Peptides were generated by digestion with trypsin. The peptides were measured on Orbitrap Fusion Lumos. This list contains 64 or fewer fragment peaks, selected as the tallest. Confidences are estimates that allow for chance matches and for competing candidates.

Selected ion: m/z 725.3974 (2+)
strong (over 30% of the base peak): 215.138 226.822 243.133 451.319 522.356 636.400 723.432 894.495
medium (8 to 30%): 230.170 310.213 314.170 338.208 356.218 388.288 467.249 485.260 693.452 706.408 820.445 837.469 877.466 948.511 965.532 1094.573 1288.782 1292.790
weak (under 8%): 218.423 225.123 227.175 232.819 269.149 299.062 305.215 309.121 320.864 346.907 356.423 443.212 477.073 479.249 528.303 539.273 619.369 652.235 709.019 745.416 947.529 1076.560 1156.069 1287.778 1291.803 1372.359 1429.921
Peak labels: 451.32: y1 +K(tmtpro) | 522.36: y2 +A | 636.40: y3 +N | 723.43: y4 +S | 837.47: y5 +N | 894.50: y6 +G | 965.53: y7 +A | 1094.57: y8 +E | 243.13: b2 +EL | 356.22: b3 +I | 485.26: b4 +E | 619.37: y3-NH3 | 706.41: y4-NH3 | 820.45: y5-NH3 | 877.47: y6-NH3 | 947.53: y7-H2O | 948.51: y7-NH3 | 1076.56: y8-H2O | 539.27: y8-NH3 2+ | 225.12: b2-H2O | 338.21: b3-H2O | 467.25: b4-H2O | 215.14: a2 | 227.18: int. LI | 314.17: int. IEA | 305.22: cleaved tag
Sequence: ELIEAGNSNAK(tmtpro)
Assignment confidence: 99%
Other contenders: none close
Modified residues: a TMTpro tag on K11; Elemental formula: C55[13C]7H105N15[15N]2O22; Theoretical neutral mass: 1448.7796 Da; Intensity explained: 68%; Protein: Pyruvate kinase (pykA, Q6MLB5); Taxon: Bdellovibrio bacteriovorus